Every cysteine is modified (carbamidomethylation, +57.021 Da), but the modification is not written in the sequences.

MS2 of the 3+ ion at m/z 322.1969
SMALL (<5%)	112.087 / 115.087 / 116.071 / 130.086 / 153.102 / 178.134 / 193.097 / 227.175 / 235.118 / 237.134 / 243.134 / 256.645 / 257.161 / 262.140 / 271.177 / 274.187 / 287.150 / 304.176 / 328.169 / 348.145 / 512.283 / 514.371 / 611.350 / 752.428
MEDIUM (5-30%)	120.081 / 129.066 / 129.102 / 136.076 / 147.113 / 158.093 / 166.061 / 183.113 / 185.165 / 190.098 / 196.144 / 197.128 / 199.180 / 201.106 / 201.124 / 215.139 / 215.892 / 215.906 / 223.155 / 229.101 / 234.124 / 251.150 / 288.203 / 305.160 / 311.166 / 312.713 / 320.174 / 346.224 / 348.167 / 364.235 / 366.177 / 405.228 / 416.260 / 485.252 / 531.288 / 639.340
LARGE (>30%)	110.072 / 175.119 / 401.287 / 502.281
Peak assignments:
m/z 175.119: y1 +R
m/z 274.187: y2 +V
m/z 405.228: y3 +M
m/z 502.281: y4 +P
m/z 639.340: y5 +H
m/z 320.174: y5++
m/z 752.428: y6 +L
m/z 158.093: y1-NH3
m/z 257.161: y2-NH3
m/z 485.252: y4-NH3
m/z 185.165: a2
m/z 199.180: int. LL-CO
m/z 201.106: int. PM-CO
m/z 223.155: int. LH-CO
m/z 227.175: int. LL
m/z 229.101: int. PM
m/z 235.118: int. HP
m/z 251.150: int. LH
m/z 328.169: int. PMV
m/z 364.235: int. LLH
m/z 110.072: immonium H
m/z 112.087: immonium R-NH3
Assignment: VLLHPMVR
Chance of being right: 99%
Lower-ranked matches: -
Intensity explained: 51%
Cleavages seen: 6 of 7
Protein match: Valine--tRNA ligase, mitochondrial (VARS2, Q5ST30)
Residues: 645-652
Precursor neutral mass: 963.569 Da

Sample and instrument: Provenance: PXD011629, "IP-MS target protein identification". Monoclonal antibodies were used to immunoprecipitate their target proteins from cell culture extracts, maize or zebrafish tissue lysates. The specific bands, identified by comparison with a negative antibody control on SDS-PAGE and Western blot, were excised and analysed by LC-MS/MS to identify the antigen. Experimental condition: material: SDS-PAGE gel band of immunoprecipitate; treatment: immunoprecipitation with monoclonal antibody; extract: antibody pull-down, in-gel digest. Peptides were generated by digestion with trypsin. Peptides were fragmented with HCD.